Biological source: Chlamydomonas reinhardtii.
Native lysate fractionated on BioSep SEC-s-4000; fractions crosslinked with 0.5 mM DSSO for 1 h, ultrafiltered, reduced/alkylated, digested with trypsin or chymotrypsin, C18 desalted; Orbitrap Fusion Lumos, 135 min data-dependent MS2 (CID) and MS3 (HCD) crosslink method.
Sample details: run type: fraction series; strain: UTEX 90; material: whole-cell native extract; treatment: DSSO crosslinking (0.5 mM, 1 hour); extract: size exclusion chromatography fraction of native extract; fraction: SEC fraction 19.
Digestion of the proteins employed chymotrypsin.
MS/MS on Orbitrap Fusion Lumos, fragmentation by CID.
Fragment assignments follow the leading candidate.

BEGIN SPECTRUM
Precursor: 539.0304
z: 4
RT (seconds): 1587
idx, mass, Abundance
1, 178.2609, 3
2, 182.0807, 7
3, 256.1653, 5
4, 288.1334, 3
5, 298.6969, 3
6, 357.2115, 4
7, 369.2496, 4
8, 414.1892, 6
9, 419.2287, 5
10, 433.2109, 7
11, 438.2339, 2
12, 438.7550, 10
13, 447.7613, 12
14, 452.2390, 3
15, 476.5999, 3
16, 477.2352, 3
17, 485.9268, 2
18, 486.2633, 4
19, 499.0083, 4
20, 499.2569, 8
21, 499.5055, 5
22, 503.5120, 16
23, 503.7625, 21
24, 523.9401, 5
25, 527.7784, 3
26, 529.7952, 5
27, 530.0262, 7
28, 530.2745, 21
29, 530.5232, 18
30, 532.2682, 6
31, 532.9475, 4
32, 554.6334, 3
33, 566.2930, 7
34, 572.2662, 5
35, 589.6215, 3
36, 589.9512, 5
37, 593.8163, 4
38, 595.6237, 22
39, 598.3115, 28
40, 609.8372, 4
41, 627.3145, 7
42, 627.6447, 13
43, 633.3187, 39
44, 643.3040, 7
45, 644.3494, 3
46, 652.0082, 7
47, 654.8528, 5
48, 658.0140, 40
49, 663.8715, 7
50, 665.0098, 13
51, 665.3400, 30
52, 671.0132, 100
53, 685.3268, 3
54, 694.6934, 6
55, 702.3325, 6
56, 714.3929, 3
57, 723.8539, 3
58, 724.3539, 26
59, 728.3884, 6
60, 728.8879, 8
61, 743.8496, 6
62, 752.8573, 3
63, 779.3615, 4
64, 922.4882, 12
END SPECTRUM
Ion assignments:
  182.0807 y1
  438.2339 y3
  566.2930 y4
  414.1892 y6++
  685.3268 y11++
  779.3615 y13++
  595.6237 y15+++
  633.3187 y16+++
  671.0132 y17+++
  503.5120 y17++++
  694.6934 y18+++
  256.1653 b3
  369.2496 b4
  298.6969 b6++
  663.8715 b13++
  714.3929 b14++
  476.5999 b14+++
  922.4882 b17++
  658.0140 b18+++
  357.2115 internal-KDL
  503.7625 y17++++ 13C
Candidates, best first: {"AAILARSTGKDLETC[+57.0215]QKQY": "confident, 99%"}
Molecular formula: C91H153N27O31S
Theoretical neutral mass: 2152.0947 Da
Error: -1.0 ppm
Matched intensity: 49%
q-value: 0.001
Organism: Chlamydomonas reinhardtii